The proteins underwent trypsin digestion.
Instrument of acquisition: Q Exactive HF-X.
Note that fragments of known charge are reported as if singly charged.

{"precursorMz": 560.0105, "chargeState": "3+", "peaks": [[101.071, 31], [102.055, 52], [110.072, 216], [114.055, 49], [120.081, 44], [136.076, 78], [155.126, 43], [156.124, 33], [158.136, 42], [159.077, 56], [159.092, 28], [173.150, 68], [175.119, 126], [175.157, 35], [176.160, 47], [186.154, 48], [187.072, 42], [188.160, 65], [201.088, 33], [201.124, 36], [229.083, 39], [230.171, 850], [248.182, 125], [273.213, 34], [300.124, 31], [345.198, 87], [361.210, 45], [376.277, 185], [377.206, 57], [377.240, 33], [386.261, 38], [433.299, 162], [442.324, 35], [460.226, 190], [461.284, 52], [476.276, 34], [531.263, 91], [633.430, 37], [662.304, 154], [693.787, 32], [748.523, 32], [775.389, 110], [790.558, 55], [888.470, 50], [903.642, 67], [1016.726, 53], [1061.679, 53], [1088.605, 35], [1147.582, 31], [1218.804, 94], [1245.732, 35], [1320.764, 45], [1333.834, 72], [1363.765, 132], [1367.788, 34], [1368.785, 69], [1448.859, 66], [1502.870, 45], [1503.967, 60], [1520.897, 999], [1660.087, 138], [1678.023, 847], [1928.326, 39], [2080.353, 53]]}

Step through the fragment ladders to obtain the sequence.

Taking the precursor at m/z 560.0105 with its charge of 3+, we get a neutral mass of 1677.010 Da.

Beginning at water plus a proton (19.018), read the y ions from the C-terminus:
y1 376.277: +357.259 = K(+229.16)
y2 433.299: +57.022 = G
y3 790.558: +357.259 = K(+229.16)
y4 903.642: +113.084 = L/I
y5 1016.726: +113.084 = L/I
y7 1218.804: +202.078 = a gap consistent with A + M, or D + S, or T + T
y8 1333.834: +115.030 = D
Last y -> MH+ (whole peptide): 344.18 = D with the terminal +229.16

The b ladder begins at 1.007 (a proton) and is read from the N-terminus:
b1 345.198: +344.191 = D with the terminal +229.16
b2 460.226: +115.028 = D
b3 531.263: +71.037 = A
b4 662.304: +131.041 = M
b5 775.389: +113.085 = L/I
b6 888.470: +113.081 = L/I
b7 1245.732: +357.262 = K(+229.16)
Remaining mass between the last b ion and MH+ - H2O: 414.27 = a gap consistent with G + K(+229.16)

Match: [TMT6plex]-DDAMLLK[TMT6plex]GK[TMT6plex], calculated mass 1677.010 Da. The mass differences alone cannot distinguish L from I.

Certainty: firm
Fragment annotation:
230.171 whole tag
345.198 b1
376.277 y1
433.299 y2
460.226 b2
531.263 b3
662.304 b4
775.389 b5
790.558 y3
888.470 b6
903.642 y4
1016.726 y5
1218.804 y7
1245.732 b7
1333.834 y8
1678.023 prec